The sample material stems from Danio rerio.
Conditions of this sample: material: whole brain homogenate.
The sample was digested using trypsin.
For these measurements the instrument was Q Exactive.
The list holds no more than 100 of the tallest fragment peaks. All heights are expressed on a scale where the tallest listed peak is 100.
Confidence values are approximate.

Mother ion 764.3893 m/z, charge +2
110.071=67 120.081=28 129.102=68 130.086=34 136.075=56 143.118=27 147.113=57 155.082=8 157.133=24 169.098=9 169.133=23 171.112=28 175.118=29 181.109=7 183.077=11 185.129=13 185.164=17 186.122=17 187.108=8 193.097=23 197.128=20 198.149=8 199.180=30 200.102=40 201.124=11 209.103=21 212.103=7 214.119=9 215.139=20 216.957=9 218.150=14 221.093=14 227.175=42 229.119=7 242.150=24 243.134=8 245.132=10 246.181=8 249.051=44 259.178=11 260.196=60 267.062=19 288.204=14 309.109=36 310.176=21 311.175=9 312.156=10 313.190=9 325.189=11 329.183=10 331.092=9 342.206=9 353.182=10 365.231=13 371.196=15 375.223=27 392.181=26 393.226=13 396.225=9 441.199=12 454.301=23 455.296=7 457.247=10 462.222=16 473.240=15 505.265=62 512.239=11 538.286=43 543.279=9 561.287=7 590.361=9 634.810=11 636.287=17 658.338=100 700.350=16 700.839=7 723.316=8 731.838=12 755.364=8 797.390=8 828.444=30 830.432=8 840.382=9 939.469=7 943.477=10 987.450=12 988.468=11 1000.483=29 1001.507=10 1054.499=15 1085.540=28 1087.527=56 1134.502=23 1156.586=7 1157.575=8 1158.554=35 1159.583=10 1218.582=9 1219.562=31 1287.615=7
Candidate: GLAQASGDGLPVDEAK
Posterior probability: 0.99
Mods: none; Elemental formula: C64H106N18O25; Precursor mass error: +4.2 ppm; Share of listed intensity explained: 30%; Cleavages seen: 12 of 15; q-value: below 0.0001; Source protein: BOS complex subunit NOMO1 (nomo, X1WEJ6); Residues: 1182-1197
Matched peaks:
| m/z | ion |
|---|---|
| 147.113 | y1 |
| 218.150 | y2 |
| 462.222 | y4 |
| 561.287 | y5 |
| 658.338 | y6 |
| 828.444 | y8 |
| 943.477 | y9 |
| 1000.483 | y10 |
| 1087.527 | y11 |
| 1158.554 | y12 |
| 171.112 | b2 |
| 242.150 | b3 |
| 129.102 | y1-H2O |
| 130.086 | y1-NH3 |
| 201.124 | y2-NH3 |
| 329.183 | y3-H2O |
| 543.279 | y5-H2O |
| 634.810 | y13-H2O^2 |
| 353.182 | b4-NH3 |
| 143.118 | a2 |
| 312.156 | int(PVD) |
| 441.199 | int(PVDE) |